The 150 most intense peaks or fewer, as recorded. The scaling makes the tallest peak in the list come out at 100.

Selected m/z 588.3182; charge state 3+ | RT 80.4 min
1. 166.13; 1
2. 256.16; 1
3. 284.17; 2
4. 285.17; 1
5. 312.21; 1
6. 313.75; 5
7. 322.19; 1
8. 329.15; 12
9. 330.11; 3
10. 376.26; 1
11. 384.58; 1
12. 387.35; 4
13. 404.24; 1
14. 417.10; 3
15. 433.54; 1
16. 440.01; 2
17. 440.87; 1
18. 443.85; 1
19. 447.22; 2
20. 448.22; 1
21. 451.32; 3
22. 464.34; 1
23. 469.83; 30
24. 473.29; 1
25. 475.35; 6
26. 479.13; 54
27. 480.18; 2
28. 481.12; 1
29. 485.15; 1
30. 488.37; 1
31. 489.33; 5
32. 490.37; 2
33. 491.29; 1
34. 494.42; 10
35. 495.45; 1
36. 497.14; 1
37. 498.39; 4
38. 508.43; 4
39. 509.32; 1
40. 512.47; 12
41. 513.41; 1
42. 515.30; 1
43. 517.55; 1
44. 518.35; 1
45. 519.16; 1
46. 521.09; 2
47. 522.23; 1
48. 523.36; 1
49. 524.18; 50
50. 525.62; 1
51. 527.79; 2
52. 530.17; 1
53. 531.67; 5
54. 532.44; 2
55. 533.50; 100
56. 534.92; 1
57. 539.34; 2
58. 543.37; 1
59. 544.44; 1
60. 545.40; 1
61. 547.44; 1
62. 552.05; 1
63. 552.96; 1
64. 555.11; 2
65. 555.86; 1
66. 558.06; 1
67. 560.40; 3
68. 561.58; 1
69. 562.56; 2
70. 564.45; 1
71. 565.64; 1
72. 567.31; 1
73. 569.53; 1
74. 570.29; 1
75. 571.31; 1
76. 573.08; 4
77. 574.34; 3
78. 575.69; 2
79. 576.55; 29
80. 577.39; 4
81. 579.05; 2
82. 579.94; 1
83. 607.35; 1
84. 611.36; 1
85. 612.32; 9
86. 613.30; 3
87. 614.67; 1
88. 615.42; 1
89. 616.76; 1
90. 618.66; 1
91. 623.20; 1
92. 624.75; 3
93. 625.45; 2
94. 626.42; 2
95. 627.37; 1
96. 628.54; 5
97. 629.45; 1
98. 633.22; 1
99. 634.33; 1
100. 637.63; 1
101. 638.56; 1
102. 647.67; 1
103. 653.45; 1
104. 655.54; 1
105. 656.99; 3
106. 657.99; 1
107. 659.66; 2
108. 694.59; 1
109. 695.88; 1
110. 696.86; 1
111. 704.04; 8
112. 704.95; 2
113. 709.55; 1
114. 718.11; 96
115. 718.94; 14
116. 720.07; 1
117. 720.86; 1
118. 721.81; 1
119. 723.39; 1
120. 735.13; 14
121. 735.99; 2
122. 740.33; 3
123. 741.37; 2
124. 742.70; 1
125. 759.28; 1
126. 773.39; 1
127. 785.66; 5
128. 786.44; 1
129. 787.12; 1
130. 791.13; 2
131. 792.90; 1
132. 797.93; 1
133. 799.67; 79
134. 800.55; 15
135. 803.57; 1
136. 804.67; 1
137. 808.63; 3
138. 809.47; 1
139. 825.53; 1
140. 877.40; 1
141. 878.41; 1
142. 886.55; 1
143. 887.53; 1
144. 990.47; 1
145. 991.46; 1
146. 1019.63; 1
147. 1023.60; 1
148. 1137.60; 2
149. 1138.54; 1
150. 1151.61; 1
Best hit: [TMTpro]-AIHFIHQPWYF
Match confidence: 99%
Precursor error: +0.7 ppm | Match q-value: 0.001 | Organism: Homo sapiens | Measured neutral mass: 1761.933 Da | Cleavage: one end was not made by the enzyme | Residues the ladder does not order: A1-I2, I5-H6
Peak labels: 329.15: y2 +YF, 612.32: y4 +PW, 740.33: y5 +Q, 489.33: b2 +[TMTpro]-AI, 313.75: b3^2 +H, 387.35: b4^2 +F, 512.47: b6^2 +IH, 576.55: b7^2 +Q, 624.75: b8^2 +P, 718.11: b9^2 +W, 479.13: b9^3, 799.67: b10^2 +Y, 533.50: b10^3, 490.37: b2 iso1, 613.30: y4 iso1, 741.37: y5 iso1

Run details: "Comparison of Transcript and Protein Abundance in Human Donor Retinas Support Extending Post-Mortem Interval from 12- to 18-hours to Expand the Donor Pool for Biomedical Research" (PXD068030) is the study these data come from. This sample is of Homo sapiens origin. Recorded for this sample: material: retina (macular punch inferior to fovea); mixed in multiplex: post-mortem interval 12 h and 18 h, 7 donors; fraction: high pH fraction 33% acetonitrile. Proteins were proteolysed with trypsin. Fragmentation by CID; spectra measured on Orbitrap Eclipse. Expect fragment mass errors of up to 0.5 m/z.